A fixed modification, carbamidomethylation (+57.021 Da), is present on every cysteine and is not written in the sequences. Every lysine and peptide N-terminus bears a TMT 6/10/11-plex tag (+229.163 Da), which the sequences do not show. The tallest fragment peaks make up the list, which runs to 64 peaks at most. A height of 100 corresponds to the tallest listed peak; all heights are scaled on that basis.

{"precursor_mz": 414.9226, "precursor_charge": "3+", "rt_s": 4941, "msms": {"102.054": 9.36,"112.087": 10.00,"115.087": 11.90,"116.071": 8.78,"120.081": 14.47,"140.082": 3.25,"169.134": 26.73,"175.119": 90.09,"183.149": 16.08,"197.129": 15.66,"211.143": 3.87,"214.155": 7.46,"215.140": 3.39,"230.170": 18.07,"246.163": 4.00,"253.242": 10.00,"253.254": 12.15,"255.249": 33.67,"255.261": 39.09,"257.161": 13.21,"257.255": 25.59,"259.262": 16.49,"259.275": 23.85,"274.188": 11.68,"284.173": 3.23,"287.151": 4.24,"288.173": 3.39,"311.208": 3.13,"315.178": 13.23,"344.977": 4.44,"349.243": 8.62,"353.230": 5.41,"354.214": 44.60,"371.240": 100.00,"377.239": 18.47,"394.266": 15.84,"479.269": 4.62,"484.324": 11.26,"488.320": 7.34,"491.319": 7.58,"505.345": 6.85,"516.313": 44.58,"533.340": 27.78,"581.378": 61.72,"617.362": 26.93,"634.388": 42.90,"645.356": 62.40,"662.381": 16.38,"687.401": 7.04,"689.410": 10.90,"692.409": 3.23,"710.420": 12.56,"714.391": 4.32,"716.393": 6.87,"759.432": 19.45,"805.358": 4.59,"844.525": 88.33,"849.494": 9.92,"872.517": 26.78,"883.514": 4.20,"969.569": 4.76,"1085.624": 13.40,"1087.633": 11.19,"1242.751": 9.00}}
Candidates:
1. FREPIPVR | very high, 99%
Modified residues: only the fixed ones; Monoisotopic mass: 1241.7447 Da; Precursor mass error: +1.0 ppm; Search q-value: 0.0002; Protein: Carboxylic ester hydrolase (MGAL_10B030535, A0A8B6D2D7); Location: 63-70
Fragment annotation: 371.240 (y3); 175.119 (y1); 844.525 (a5); 645.356 (b3-NH3); 581.378 (y5); 354.214 (y3-NH3); 516.313 (b2-NH3); 634.388 (a3); 533.340 (b2); 872.517 (b5); 169.134 (internal PV-CO); 759.432 (b4); 377.239 (b1); 230.170 (whole tag); 662.381 (b3); 183.149 (internal PI-CO); 197.129 (internal PV); 120.081 (immonium F); 257.161 (y2-NH3); 710.420 (y6); 274.188 (y2); 484.324 (y4); 112.087 (immonium R-NH3); 849.494 (y7-NH3); 102.054 (immonium E); 1242.751 (precursor); 349.243 (a1); 505.345 (a2); 353.230 (y3-H2O); 969.569 (b6); 211.143 (internal PI); 692.409 (y6-H2O)

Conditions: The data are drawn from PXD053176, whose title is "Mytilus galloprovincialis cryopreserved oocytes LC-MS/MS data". Sample source (organism): Mytilus galloprovincialis. Recorded for this sample: material: oocytes; multiplexed conditions: seawater control, DMSO 1.5 M, ethylene glycol 1.5 M, each cryoprotectant with flash freezing or monitored slow freezing; fraction: 6. Cleavage enzyme: trypsin. Source instrument: LTQ Orbitrap Elite.